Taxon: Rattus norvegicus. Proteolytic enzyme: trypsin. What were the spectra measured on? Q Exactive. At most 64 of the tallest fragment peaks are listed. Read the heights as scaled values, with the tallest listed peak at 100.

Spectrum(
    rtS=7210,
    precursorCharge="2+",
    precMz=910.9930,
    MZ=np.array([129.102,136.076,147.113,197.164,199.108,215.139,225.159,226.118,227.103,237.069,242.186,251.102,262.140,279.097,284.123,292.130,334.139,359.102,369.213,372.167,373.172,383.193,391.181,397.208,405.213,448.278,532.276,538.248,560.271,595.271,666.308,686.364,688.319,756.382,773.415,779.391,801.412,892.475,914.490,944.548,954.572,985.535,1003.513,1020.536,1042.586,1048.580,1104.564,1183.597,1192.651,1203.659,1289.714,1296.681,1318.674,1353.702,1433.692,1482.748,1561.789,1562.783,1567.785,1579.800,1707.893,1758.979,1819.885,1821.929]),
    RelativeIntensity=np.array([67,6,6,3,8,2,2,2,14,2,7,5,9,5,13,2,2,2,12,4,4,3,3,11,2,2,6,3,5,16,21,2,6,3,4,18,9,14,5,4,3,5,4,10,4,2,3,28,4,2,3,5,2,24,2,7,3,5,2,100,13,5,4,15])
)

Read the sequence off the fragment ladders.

The precursor is at m/z 910.9930, its charge is 2+, and its neutral mass is 1819.971 Da.

y series, reading in from the C-terminus, initial value water plus a proton (19.018):
y1 147.113: +128.095 = K
y2 262.140: +115.027 = D
y3 391.181: +129.041 = E
y4 538.248: +147.067 = F
y5 595.271: +57.023 = G
y6 666.308: +71.037 = A
y7 779.391: +113.083 = L/I
y8 892.475: +113.084 = L/I
y9 1020.536: +128.061 = Q
y10 1183.597: +163.061 = Y
y11 1296.681: +113.084 = L/I
y12 1353.702: +57.021 = G
y13 1482.748: +129.046 = E
y14 1579.800: +97.052 = P
y15 1707.893: +128.093 = K
What remains between the final y ion and the whole peptide (MH+)? 113.09 = L/I

Take a proton (1.007) as the start and read the b series from the N-terminus:
b2 242.186: +241.179 = possibly K + L/I
b ion 1042.586: +800.400 = a gap of unknown composition

Assigned peptide LKPEGLYQLLAGFEDK, theoretical mass 1819.972 Da. Note that the steps do not separate L from I.

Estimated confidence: very high
Fragment assignments: y1 147.113 | y2 262.140 | y3 391.181 | y4 538.248 | y5 595.271 | y6 666.308 | y7 779.391 | y8 892.475 | y9 1020.536 | y10 1183.597 | y11 1296.681 | y12 1353.702 | y13 1482.748 | y14 1579.800 | y15 1707.893 | b2 242.186 | b9 1042.586 | y1-H2O 129.102 | y3-H2O 373.172 | y9-NH3 1003.513 | y14-H2O 1561.789 | y14-NH3 1562.783 | b2-NH3 225.159 | internal PE-CO 199.108 | internal PE 227.103 | internal PEG 284.123 | internal YQ 292.130 | internal GFE 334.139 | internal PEGL 397.208 | internal LYQ 405.213 | internal PEGLY 560.271 | immonium Y 136.076